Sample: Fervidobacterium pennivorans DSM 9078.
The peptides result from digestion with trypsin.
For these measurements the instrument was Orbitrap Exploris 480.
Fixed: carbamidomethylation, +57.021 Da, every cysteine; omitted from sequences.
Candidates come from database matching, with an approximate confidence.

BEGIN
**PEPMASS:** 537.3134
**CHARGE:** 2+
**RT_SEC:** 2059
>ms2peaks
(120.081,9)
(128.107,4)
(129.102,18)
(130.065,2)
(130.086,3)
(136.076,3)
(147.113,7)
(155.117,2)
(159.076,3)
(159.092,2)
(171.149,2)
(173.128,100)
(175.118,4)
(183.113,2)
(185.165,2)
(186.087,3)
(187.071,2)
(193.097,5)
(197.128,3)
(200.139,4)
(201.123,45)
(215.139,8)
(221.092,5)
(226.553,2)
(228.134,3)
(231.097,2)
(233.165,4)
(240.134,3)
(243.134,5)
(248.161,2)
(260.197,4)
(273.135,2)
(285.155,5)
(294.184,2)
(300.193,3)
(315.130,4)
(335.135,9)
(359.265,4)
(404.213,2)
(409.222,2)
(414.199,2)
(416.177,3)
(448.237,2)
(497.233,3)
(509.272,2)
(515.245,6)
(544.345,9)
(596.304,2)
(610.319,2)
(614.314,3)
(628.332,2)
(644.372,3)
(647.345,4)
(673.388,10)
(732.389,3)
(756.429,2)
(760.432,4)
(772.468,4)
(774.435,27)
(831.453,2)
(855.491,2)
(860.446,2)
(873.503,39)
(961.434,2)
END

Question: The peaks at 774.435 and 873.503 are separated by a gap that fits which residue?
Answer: Gap of 99.068 observed, consistent with residue mass 99.068 for valine (V).

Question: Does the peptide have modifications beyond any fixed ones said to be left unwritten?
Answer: No, nothing to report.

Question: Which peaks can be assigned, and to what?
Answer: y1-H2O (129.102), y1-NH3 (130.086), y1 (147.113), internal EG-CO (159.076), a2 (173.128), b2-H2O (183.113), internal GQ (186.087), internal EG (187.071), internal QV-CO (200.139), b2 (201.123), internal QV (228.134), internal TE (231.097), y2 (260.197), internal GQV (285.155), b3 (300.193), internal EGQ (315.130), y3 (359.265), internal EGQV (414.199), internal TEGQ (416.177), y5 (544.345), y6 (673.388), y7-H2O (756.429), y7 (774.435), y8-H2O (855.491), y8 (873.503)

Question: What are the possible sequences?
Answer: TVVTEGQVLK
Conf.: 0.99

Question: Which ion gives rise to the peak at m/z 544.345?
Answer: At m/z 544.345 the ion is y5, which denotes the last 5 residues (GQVLK), charge 1+.

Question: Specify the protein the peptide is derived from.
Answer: Uncharacterized protein (Ferpe_1032, H9UC97), residues 27 to 36.

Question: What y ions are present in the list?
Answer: y1, y2, y3, y5, y6, y7 and y8.

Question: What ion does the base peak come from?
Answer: Assignment for m/z 173.128: a2, i.e. the first 2 residues (TV), charge 1+, minus CO.